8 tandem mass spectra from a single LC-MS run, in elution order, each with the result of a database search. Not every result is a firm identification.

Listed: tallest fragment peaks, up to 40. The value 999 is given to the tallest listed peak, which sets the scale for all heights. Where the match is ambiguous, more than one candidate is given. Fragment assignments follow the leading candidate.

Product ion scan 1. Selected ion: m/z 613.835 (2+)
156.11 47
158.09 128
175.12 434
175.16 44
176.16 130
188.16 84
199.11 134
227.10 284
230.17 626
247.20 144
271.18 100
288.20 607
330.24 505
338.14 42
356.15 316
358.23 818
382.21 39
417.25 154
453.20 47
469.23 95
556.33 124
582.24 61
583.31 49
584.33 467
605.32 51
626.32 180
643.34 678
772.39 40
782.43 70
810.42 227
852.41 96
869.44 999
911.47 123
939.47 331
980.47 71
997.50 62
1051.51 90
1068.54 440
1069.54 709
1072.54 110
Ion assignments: y1+ +R (175.12), y2+ +L (288.20), y3+ +E (417.25), y5+ +PE (643.34), y6+ +E (772.39), y7+ +P (869.44), b1+ +[TMT6plex]-Q (358.23), b3+ +PE (584.33), b5+ +PE (810.42), b6+ +E (939.47), y1-NH3+ (158.09), y2-NH3+ (271.18), y5-NH3+ (626.32), y7-NH3+ (852.41), a1+ (330.24), a3+ (556.33), a5+ (782.43), a6+ (911.47), p-NH3++ (605.32), internal-PE-CO (199.11), internal-PE (227.10), internal-EPE-H2O (338.14), internal-EPE (356.15), internal-PEPE (453.20), internal-PEEL (469.23), internal-PEPEE (582.24), intact tag (230.17)
Likeliest peptide: [TMT6plex]-QPEPEELR
Match probability: 0.99
Mods: a TMT 6/10/11-plex tag on the N-terminus | Explained intensity: 79% | Cleavages seen: 6 of 7 | From protein: Bifunctional purine biosynthesis protein PurH (purH, B8FP05)

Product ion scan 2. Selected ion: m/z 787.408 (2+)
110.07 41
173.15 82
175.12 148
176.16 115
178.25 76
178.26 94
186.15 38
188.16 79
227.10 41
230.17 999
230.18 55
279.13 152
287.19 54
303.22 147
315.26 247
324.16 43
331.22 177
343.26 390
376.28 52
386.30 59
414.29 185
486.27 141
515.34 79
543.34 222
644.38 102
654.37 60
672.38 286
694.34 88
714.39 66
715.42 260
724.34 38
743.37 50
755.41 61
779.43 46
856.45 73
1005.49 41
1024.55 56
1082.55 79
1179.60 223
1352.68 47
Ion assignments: y1+ +R (175.12), b1+ +[TMT6plex]-T (331.22), b4+ +PPE (654.37), b8+ (1024.55), y4-CH4SO+ (486.27), y7-CH4SO+ (743.37), y8-CH4SO+ (856.45), y10-CH4SO+ (1082.55), y11-CH4SO+ (1179.60), a1+ (303.22), p-CH4SO++ (755.41), intact tag (230.17)
Likeliest peptide: [TMT6plex]-TPPELAADIM[Oxidation]DR
Match probability: 0.90
Mods: a TMT 6/10/11-plex tag on the N-terminus and oxidation on M10 | Explained intensity: 42% | Cleavages seen: 4 of 11 | From protein: Cell shape-determining protein MreB (mreB, B8FVF4)

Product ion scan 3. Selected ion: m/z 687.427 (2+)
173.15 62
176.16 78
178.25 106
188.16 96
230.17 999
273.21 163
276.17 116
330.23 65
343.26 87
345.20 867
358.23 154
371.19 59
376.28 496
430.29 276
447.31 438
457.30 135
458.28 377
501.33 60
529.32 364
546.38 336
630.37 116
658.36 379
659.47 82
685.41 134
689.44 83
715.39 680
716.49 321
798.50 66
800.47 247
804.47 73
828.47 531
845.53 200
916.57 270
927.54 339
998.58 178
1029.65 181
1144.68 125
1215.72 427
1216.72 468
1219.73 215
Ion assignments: y1+ +K[TMT6plex] (376.28), y2+ +A (447.31), y4+ +LE (689.44), y5+ +D (804.47), b1+ +[TMT6plex]-Q (358.23), b2+ +V (457.30), b4+ +ID (685.41), b5+ +L (798.50), b6+ +E (927.54), b7+ +A (998.58), y2-NH3+ (430.29), a1+ (330.23), intact tag (230.17)
Likeliest peptide: [TMT6plex]-QVIDLEAK[TMT6plex]
Match probability: 0.55
Runners-up: [TMT6plex]-QVIDLAEK[TMT6plex] (0.20); something unlisted (0.25)
These differ by one swap of neighbours.

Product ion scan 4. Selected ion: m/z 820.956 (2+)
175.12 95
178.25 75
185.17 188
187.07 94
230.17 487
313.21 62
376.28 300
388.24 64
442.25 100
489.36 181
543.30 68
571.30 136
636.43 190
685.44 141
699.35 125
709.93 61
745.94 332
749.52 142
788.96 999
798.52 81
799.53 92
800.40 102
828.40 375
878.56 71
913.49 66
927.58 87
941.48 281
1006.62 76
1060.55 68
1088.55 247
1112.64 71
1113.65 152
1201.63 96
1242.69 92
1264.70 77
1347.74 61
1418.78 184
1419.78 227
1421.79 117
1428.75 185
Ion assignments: y1+ +K[TMT6plex] (376.28), y2+ +L (489.36), y3+ +F (636.43), y4+ +L (749.52), y5+ +E (878.56), y6+ +Q (1006.62), y8+ +EE (1264.70), b2-CH4SO+ (442.25), b3-CH4SO+ (571.30), b4-CH4SO+ (699.35), b5-CH4SO+ (828.40), b6-CH4SO+ (941.48), b7-CH4SO+ (1088.55), b8-CH4SO+ (1201.63), p-CH4SO++ (788.96), intact tag (230.17)
Likeliest peptide: [TMT6plex]-M[Oxidation]EEQELFLK[TMT6plex]
Match probability: 0.99
Mods: a TMT 6/10/11-plex tag on the N-terminus, oxidation on M1 and a TMT 6/10/11-plex tag on K9 | Explained intensity: 58% | Cleavages seen: 7 of 8 | From protein: Nuclease SbcCD subunit D (sbcD, B8FW37)

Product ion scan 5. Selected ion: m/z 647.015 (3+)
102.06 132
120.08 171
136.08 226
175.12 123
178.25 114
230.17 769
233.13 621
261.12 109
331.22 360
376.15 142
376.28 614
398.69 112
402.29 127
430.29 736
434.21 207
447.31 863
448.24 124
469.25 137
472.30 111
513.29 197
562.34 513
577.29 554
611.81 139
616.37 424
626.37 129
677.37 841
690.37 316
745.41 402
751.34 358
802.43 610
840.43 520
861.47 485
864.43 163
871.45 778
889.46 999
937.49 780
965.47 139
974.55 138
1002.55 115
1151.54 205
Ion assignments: y1+ +K[TMT6plex] (376.28), y2+ +A (447.31), y3+ +D (562.34), y4+ +D (677.37), y5+ +Y (840.43), y6+ +P (937.49), y6++ (469.25), b1+ +[TMT6plex]-T (331.22), b2+ +V (430.29), b3+ +W (616.37), b4+ +E (745.41), b5+ +G (802.43), b6+ +S (889.46), b7+ +I (1002.55), b6-H2O+ (871.45), a2+ (402.29), a6+ (861.47), a7+ (974.55), internal-PY-CO (233.13), internal-PY (261.12), internal-PYD (376.15), E immonium (102.06), Y immonium (136.08), intact tag (230.17)
Likeliest peptide: [TMT6plex]-TVWEGSIPYDDAK[TMT6plex]
Match probability: 0.99
Mods: a TMT 6/10/11-plex tag on the N-terminus and a TMT 6/10/11-plex tag on K13 | Explained intensity: 78% | Cleavages seen: 12 of 12 | From protein: Uncharacterized protein (Dhaf_2778, B8FX83)

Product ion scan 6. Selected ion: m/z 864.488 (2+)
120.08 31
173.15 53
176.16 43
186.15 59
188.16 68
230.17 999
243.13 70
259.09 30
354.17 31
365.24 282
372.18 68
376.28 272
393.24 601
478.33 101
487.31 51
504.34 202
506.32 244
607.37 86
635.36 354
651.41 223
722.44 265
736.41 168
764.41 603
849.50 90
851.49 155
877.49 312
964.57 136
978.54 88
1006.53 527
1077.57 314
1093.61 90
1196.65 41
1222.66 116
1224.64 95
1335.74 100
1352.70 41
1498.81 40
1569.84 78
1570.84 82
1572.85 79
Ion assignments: y1+ +K[TMT6plex] (376.28), y2+ +Q (504.34), y3+ +F (651.41), y4+ +A (722.44), y5+ +E (851.49), y6+ +L (964.57), y7+ +E (1093.61), y8+ +E (1222.66), y9+ +I (1335.74), b1+ +[TMT6plex]-Y (393.24), b2+ +I (506.32), b3+ +E (635.36), b4+ +E (764.41), b5+ +L (877.49), b6+ +E (1006.53), b7+ +A (1077.57), b8+ +F (1224.64), b9+ +Q (1352.70), y2-NH3+ (487.31), a1+ (365.24), a2+ (478.33), a3+ (607.37), a4+ (736.41), a5+ (849.50), a6+ (978.54), a8+ (1196.65), internal-IE (243.13), internal-EE (259.09), internal-IEE-H2O (354.17), internal-IEE (372.18), F immonium (120.08), intact tag (230.17)
Likeliest peptide: [TMT6plex]-YIEELEAFQK[TMT6plex]
Match probability: 0.99
Mods: a TMT 6/10/11-plex tag on the N-terminus and a TMT 6/10/11-plex tag on K10 | Explained intensity: 93% | Cleavages seen: 9 of 9

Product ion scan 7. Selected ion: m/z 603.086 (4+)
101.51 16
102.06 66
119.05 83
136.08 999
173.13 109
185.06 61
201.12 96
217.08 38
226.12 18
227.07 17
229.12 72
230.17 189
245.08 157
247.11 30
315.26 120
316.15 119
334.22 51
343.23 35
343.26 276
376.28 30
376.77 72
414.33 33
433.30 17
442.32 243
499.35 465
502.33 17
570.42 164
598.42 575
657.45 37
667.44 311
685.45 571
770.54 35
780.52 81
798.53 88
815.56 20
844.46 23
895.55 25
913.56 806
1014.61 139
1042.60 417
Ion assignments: y1+ +K[TMT6plex] (376.28), y2+ +G (433.30), E immonium (102.06), intact tag (230.17)
Likeliest peptide: [TMT6plex]-TLEM[Oxidation]IVQQPFGVTDTAGK[TMT6plex]
Match probability: 0.50
Runners-up: something unlisted (0.50)

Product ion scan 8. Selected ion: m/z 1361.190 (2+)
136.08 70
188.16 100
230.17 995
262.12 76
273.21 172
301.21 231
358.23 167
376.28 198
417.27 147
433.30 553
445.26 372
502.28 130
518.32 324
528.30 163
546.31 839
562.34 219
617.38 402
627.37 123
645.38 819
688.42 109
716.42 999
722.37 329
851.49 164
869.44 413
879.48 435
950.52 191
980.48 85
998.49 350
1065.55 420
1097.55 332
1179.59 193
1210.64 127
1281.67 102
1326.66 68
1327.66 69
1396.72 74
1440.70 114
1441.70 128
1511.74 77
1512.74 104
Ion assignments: y1+ +K[TMT6plex] (376.28), y2+ +G (433.30), y3+ +E (562.34), y4+ +C[Carbamidomethyl] (722.37), y5+ +F (869.44), y6+ +E (998.49), y7+ +V (1097.55), y8+ +I (1210.64), y9+ +A (1281.67), b1+ +[TMT6plex]-A (301.21), b2+ +G (358.23), b3+ +S (445.26), b4+ +T (546.31), b5+ +V (645.38), b6+ +A (716.42), b7+ +Y (879.48), b8+ +A (950.52), b9+ +D (1065.55), b10+ +N (1179.59), b11+ +F (1326.66), b12+ +N (1440.70), b13+ +A (1511.74), y6-H2O+ (980.48), b4-H2O+ (528.30), b5-H2O+ (627.37), a1+ (273.21), a3+ (417.27), a4+ (518.32), a5+ (617.38), a6+ (688.42), a7+ (851.49), internal-NF (262.12), Y immonium (136.08), intact tag (230.17), b11+ 13C (1327.66), b12+ 13C (1441.70), b13+ 13C (1512.74)
Likeliest peptide: [TMT6plex]-AGSTVAYADNFNAIVEFC[Carbamidomethyl]EGK[TMT6plex]
Match probability: 0.99
Mods: a TMT 6/10/11-plex tag on the N-terminus, carbamidomethylation on C18 and a TMT 6/10/11-plex tag on K21 | Explained intensity: 97% | Cleavages seen: 20 of 20 | From protein: Uncharacterized protein (Dhaf_3720, B8FRH6)

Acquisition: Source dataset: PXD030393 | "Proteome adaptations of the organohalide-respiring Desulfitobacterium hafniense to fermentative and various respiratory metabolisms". The sample is from Desulfitobacterium hafniense DCB-2. Sample conditions: strain: DCB-2; material: cells; extract: OFF-Gel peptide fraction; fraction: 01. The digesting enzyme was trypsin. Instrument: Orbitrap Fusion Lumos; fragmentation: HCD.